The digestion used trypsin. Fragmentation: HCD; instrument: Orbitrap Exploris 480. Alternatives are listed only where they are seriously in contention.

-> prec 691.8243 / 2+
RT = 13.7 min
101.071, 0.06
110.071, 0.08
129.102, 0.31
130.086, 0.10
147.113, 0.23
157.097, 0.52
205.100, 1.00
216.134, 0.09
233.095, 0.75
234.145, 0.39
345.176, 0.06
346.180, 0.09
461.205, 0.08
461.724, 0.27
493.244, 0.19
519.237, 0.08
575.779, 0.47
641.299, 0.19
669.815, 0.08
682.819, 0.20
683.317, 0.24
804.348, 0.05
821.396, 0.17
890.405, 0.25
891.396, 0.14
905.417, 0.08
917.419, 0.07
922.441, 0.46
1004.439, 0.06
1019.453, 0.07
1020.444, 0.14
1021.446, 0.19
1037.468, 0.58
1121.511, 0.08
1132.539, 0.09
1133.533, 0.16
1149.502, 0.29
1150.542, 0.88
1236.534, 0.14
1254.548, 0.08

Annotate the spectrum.
y1 = 147.113, y2 = 234.145, y4 = 493.244, y7 = 821.396, y8 = 922.441, y8^2 = 461.724, y9 = 1037.468, y9^2 = 519.237, y10 = 1150.542, y10^2 = 575.779, y11^2 = 641.299, b2 = 233.095, b3 = 346.180, b4 = 461.205, b8 = 890.405, b9 = 1021.446, b10 = 1149.502, b11 = 1236.534, y1-18 = 129.102, y1-17 = 130.086, y2-18 = 216.134, y3-17 = 345.176, y8-17 = 905.417, y9-18 = 1019.453, y9-17 = 1020.444, y10-18 = 1132.539, y10-17 = 1133.533, a2 = 205.100, a10 = 1121.511, prec-18^2 = 682.819, imm. Q = 101.071, prec-18^2 isotope = 683.317

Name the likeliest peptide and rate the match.
TMLDTGRDMQSK
Match confidence: confident, 99%
Competing matches: none found